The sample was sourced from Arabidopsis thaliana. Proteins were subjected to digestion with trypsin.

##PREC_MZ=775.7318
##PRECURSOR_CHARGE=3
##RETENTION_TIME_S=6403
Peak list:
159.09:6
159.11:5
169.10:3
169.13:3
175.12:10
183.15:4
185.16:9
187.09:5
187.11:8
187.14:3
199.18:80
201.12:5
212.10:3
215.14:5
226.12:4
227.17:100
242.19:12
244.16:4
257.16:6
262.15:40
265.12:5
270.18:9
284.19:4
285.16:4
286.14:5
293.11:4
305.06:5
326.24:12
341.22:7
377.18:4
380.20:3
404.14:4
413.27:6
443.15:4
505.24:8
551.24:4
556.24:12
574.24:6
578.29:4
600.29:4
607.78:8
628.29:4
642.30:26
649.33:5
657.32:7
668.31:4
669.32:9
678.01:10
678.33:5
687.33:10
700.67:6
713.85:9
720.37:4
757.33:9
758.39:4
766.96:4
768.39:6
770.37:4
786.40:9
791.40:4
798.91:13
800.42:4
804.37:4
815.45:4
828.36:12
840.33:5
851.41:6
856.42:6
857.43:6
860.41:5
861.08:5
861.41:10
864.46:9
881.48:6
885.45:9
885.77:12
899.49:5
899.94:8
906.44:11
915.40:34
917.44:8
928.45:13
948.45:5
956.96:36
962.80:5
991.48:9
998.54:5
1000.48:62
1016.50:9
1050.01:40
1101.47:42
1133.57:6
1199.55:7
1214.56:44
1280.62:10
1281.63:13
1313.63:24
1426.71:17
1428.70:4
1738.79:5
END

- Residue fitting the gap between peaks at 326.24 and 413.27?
  Subtraction gives 87.03, which matches the residue mass of serine (S) (87.03).

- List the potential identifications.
  LLVSGGSDGLLVLWSADHGADSR
Reliability: 99%

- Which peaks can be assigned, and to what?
  * 227.17 = b2
* 199.18 = a2
* 1000.48 = y20(2+)
* 1214.56 = y11
* 1101.47 = y10
* 262.15 = y2
* 1050.01 = y21(2+)
* 956.96 = y19(2+)
* 915.40 = y9
* 642.30 = y6
* 1313.63 = y12
* 1426.71 = y13
* 928.45 = y18(2+)
* 798.91 = y15(2+)
* 326.24 = b3
* 828.36 = y8
* 175.12 = y1
* 757.33 = y7
* 786.40 = b9
* 713.85 = y13(2+)
* 991.48 = y20-18(2+)
* 505.24 = y5
* 899.94 = y17(2+)
* 187.11 = internal VS
* 607.78 = y11(2+)
* 657.32 = y12(2+)
* 159.09 = imm(W)
* 413.27 = b4
* 768.39 = b9-18
* 881.48 = b10-18
* 856.42 = y16(2+)
* 899.49 = b10
* 159.11 = internal VS-28
* 948.45 = y19-17(2+)
* 286.14 = internal DGL
* 377.18 = y3
* 284.19 = internal GLL
* 551.24 = y10(2+)
* 169.10 = internal VS-18

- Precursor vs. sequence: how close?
  From the calculated m/z, 775.7326, an error of -1.1 ppm follows.

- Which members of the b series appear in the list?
  b2, b3, b4, b9 and b10.

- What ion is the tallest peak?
  Assignment for m/z 227.17: b2, i.e. the first 2 residues (LL), charge 1+.